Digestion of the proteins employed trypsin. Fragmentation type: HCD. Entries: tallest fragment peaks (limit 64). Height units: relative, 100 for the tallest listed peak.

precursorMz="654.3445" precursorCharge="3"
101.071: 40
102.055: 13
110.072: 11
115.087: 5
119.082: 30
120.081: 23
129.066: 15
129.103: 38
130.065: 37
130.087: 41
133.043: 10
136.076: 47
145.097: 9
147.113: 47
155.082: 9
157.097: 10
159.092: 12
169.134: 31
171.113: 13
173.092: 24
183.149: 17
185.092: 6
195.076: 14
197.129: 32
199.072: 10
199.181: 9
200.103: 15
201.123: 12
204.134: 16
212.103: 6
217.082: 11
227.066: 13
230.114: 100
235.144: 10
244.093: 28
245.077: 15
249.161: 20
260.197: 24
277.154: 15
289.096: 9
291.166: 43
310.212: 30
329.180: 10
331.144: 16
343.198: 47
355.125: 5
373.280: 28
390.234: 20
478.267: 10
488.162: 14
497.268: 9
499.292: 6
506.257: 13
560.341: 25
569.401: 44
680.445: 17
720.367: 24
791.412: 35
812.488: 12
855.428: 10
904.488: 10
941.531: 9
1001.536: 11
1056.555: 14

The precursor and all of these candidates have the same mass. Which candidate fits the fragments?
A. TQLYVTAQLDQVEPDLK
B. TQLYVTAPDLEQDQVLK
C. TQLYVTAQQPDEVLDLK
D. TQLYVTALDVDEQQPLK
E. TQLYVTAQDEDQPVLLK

Candidate E.

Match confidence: 0.99
Marked peaks:
- b2, 230.114
- y1, 147.113
- b3, 343.198
- Y immonium, 136.076
- y5, 569.401
- y1-NH3, 130.087
- Q immonium, 101.071
- y1-H2O, 129.103
- internal-PVL, 310.212
- y3, 373.280
- y2, 260.197
- internal-QDED, 488.162
- y9, 1056.555
- b4, 506.257
- E immonium, 102.055
- y7, 812.488
- a4, 478.267
- y8, 941.531
- b2-H2O, 212.103